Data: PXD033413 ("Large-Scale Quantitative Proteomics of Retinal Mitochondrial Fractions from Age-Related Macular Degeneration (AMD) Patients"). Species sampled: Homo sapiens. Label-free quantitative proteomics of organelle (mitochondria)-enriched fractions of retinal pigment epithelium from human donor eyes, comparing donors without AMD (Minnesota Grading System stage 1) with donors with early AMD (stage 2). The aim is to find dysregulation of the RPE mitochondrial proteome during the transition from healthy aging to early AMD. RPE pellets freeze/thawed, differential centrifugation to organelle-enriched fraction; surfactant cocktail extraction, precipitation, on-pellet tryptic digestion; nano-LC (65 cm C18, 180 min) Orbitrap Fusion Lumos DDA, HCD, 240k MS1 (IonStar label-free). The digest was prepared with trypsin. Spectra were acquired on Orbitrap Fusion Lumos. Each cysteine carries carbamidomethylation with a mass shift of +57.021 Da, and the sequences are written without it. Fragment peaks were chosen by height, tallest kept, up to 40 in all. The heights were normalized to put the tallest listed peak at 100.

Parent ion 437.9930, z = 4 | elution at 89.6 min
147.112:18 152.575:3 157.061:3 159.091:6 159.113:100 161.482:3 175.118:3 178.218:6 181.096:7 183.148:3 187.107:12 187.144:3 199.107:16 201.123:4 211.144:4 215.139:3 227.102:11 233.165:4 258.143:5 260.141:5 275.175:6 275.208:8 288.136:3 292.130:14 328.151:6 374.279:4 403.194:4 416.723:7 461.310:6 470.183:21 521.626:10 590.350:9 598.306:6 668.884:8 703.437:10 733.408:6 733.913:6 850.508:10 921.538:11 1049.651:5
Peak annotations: 147.112 -> y1 | 159.091 -> imm(W) | 159.113 -> a2 | 187.107 -> b2 | 199.107 -> internal PE-CO | 227.102 -> internal PE | 260.141 -> internal TW-CO | 275.208 -> y2 | 288.136 -> internal TW | 328.151 -> internal PET | 374.279 -> y3 | 461.310 -> y4 | 521.626 -> y13^3 | 590.350 -> y5 | 668.884 -> y11^2 | 703.437 -> y6 | 733.408 -> y12^2 | 733.913 -> y12^2 isotope | 850.508 -> y7 | 921.538 -> y8 | 1049.651 -> y9
Sequences that fit:
1. SVPETWKAFLESVKK - 99%
Formula: C82H129N19O23 | Precursor mass error: -4.6 ppm | Intensity explained: 71% | Cleavages seen: 12 of 14 | Precursor neutral mass: 1747.943 Da | Order not fixed by the main ion series: S1-V2, T5-W6